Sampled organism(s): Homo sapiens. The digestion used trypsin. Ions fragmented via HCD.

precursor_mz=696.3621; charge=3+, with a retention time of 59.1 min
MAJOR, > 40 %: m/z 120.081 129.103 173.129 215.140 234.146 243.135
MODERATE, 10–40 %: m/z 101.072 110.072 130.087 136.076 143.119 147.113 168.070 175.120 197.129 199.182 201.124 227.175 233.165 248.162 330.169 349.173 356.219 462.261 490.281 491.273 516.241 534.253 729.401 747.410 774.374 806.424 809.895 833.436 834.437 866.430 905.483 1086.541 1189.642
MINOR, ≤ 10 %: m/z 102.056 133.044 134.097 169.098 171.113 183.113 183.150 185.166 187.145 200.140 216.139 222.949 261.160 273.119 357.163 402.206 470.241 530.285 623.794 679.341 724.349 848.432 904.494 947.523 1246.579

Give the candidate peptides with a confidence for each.
IQ[Deamidated]IIATSLC[Carbamidomethyl]HTDATVIDSK (confidence 99%)

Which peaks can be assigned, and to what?
110.072 imm(H), 129.103 y1-H2O, 130.087 y1-NH3, 133.044 imm(C(cam)), 147.113 y1, 215.140 a2, 234.146 y2, 243.135 b2, 349.173 y3, 356.219 b3, 462.261 y4, 623.794 y11^2, 774.374 y14^2, 809.895 y15^2, 848.432 y8, 866.430 y16^2, 1086.541 y10, 1246.579 y11

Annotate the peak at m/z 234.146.
m/z 234.146 is y2: the last 2 residues (SK), charge 1+.

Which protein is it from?
All-trans-retinol dehydrogenase [NAD(+)] ADH4 (ADH4, P08319), residues 39 to 57.

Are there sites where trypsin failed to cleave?
It has none.

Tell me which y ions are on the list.
y1, y2, y3, y4, y8, y10, y11, y14, y15 and y16.